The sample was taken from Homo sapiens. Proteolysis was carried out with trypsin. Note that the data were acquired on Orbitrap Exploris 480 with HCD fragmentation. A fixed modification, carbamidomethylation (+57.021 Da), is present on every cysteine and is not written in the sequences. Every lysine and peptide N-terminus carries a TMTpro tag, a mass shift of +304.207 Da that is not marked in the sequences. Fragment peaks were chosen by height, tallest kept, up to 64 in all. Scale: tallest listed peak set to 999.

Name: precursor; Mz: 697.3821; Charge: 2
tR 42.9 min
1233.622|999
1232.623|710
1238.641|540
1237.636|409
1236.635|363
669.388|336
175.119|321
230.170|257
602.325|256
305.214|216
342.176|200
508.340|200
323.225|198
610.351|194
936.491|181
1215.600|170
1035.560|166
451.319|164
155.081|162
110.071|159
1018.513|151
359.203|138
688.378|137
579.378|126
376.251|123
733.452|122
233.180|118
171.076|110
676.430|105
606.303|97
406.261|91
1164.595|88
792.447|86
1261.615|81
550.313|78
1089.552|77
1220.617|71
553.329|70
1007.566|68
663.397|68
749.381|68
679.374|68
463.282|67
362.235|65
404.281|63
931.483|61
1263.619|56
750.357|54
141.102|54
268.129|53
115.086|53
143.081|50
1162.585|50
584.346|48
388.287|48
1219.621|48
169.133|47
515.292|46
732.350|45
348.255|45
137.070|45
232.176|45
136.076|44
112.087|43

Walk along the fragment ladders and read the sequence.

From precursor m/z 697.3821 and charge 2+, the neutral mass comes to 1392.750 Da.

y ions: C-terminus first, starting mass water plus a proton (19.018):
y1 175.119: +156.101 = R
y3 359.203: +184.084 = possibly P + S
y? 515.292: +156.089 = possibly R, or G + V
y? 602.325: +87.033 = S
y? 931.483: +329.158 = a gap (residues unknown)
y? 1018.513: +87.030 = S
Remainder from the last y ion to MH+: 375.24 = A with the terminal +304.21

b ions: N-terminus first, starting mass one proton (1.007):
b1 376.251: +375.244 = A with the terminal +304.21
b2 463.282: +87.031 = S
b3 550.313: +87.031 = S
b4 663.397: +113.084 = L/I
b5 792.447: +129.050 = E
b7 936.491: +144.044 = possibly G + S
b8 1035.560: +99.069 = V
How far from the last b ion to MH+ minus water? 340.19 = a gap (residues unknown)

b 936.491 plus y 515.292 differs from the neutral mass plus two protons by 57.02 = G

Combined: ASSLESGV[184.084]R. These steps give only the mass of each gap. Leu and Ile weigh the same, so both are written L.

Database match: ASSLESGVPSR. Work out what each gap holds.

184.084: PS, 184.085 by calculation
The whole peptide comes to 1392.753 Da, against 1392.750 measured.

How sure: 99%
Peak identities: 112.09 immonium R-NH3; 175.12 y1; 305.21 intact tag; 342.18 y3-NH3; 348.26 a1; 359.20 y3; 376.25 b1; 463.28 b2; 515.29 y5; 550.31 b3; 602.33 y6; 663.40 b4; 688.38 precursor-H2O++; 792.45 b5; 931.48 y9; 936.49 b7; 1007.57 a8; 1018.51 y10; 1035.56 b8